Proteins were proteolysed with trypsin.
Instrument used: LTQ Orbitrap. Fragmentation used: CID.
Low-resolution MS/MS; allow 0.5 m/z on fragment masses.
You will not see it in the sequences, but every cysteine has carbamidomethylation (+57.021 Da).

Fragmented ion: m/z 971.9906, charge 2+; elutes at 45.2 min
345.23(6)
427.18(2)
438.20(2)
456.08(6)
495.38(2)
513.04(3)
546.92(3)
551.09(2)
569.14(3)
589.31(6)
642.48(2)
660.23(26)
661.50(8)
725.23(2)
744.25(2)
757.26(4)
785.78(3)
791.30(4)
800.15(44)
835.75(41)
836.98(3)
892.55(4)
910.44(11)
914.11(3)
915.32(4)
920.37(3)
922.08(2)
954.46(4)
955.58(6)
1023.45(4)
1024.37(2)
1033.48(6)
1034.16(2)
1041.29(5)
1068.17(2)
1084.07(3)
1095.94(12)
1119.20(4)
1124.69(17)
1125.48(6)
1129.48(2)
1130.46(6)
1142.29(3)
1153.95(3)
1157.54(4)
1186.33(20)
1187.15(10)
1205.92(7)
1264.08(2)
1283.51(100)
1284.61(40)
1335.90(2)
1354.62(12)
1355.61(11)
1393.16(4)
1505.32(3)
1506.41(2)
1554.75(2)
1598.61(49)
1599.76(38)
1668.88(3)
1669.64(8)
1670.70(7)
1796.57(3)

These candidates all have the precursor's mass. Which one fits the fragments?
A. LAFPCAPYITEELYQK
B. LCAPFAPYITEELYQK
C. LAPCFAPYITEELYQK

LCAPFAPYITEELYQK, choice B.

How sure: 99%
Labelled peaks:
- 345.23: b3
- 438.20: y3
- 551.09: y4
- 589.31: b5
- 660.23: b6
- 757.26: b7
- 800.15: y13++
- 835.75: y14++
- 910.44: y7
- 920.37: b8
- 1023.45: y8
- 1024.37: y8 iso1
- 1033.48: b9
- 1186.33: y9
- 1187.15: y9 iso1
- 1283.51: y10
- 1284.61: y10 iso1
- 1354.62: y11
- 1355.61: y11 iso1
- 1598.61: y13
- 1599.76: y13 iso1
- 1668.88: b14
- 1669.64: y14
- 1670.70: y14 iso1